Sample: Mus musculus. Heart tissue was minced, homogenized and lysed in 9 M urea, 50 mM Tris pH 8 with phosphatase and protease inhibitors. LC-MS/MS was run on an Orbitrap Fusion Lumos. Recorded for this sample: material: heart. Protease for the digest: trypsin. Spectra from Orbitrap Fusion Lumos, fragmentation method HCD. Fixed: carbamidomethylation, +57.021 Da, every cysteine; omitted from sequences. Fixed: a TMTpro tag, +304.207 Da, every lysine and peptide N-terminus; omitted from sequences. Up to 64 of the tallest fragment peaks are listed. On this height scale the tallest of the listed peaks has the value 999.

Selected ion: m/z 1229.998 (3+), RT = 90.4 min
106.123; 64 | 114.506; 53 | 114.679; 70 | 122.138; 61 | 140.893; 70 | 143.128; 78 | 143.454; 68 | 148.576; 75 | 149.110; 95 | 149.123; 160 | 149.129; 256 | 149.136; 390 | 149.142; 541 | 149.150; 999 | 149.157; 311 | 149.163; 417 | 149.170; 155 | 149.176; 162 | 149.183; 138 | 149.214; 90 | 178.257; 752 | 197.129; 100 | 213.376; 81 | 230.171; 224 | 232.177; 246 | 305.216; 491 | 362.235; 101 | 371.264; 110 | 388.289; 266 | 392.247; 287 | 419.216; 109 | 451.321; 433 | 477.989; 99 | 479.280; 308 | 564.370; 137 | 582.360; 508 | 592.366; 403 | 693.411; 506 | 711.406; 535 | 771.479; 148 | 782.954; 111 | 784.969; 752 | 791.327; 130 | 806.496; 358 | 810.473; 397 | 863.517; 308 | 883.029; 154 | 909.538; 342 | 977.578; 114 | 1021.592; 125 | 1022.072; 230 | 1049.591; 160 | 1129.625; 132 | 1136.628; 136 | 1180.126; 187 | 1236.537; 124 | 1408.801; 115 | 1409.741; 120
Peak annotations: y1 (451.321); y2 (582.360); y3 (711.406); y4 (810.473); y5 (909.538); y7 (1129.625); b1 (392.247); b2 (479.280); b3 (592.366); b4 (693.411); b5 (806.496); b6 (863.517); b7 (1049.591); b8 (1136.628); b9^2 (784.969); b11^2 (883.029); b13^2 (1022.072); b17^2 (1180.126); a3 (564.370); PV internal (197.129); whole tag (305.216)
Best candidate: SSITLGWSKPVYDGGSDVTGYVVEMK
Posterior probability: 99%
Theoretical neutral mass: 3686.9687 Da | Intensity explained: 49% | Source protein: Titin (Ttn, A2ASS6) | Position in protein: 28970-28995 | Precursor neutral mass: 3686.972 Da | Residues the ladder does not order: P10-V11, Y12-D13, G14-D17, V18-T19, G20-Y21